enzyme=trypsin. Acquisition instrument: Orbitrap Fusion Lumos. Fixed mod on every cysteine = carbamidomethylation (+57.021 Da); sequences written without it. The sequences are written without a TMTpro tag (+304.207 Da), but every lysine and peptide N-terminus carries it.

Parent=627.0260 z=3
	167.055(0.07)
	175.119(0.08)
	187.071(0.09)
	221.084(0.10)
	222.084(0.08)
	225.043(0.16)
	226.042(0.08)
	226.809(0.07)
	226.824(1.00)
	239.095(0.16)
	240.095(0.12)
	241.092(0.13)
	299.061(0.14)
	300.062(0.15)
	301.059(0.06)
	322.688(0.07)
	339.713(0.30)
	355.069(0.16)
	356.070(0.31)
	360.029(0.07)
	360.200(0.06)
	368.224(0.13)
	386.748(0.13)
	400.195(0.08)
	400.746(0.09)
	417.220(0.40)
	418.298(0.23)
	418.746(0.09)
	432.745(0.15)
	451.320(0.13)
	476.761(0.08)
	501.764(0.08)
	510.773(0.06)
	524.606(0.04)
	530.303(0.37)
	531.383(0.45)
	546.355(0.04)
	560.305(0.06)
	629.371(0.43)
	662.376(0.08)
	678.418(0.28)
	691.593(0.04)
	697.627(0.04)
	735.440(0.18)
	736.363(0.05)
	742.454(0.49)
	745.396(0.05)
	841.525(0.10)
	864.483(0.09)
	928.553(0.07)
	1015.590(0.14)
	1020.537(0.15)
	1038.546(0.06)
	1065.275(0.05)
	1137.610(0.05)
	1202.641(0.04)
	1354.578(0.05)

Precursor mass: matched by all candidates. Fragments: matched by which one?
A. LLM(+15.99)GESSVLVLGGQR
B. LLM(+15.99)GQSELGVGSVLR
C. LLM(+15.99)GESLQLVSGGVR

(A)

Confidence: confident, 99%
Fragment matches: y1 = 175.119; GE internal = 187.071; y3 = 360.200; y4-NH3 = 400.195; y4 = 417.220; b1 = 418.298; y5 = 530.303; b2 = 531.383; y6 = 629.371; b3 = 678.418; b4 = 735.440; y7 = 742.454; y8 = 841.525; b5 = 864.483; y9 = 928.553; y10 = 1015.590; b7-H2O = 1020.537; b7 = 1038.546; b8 = 1137.610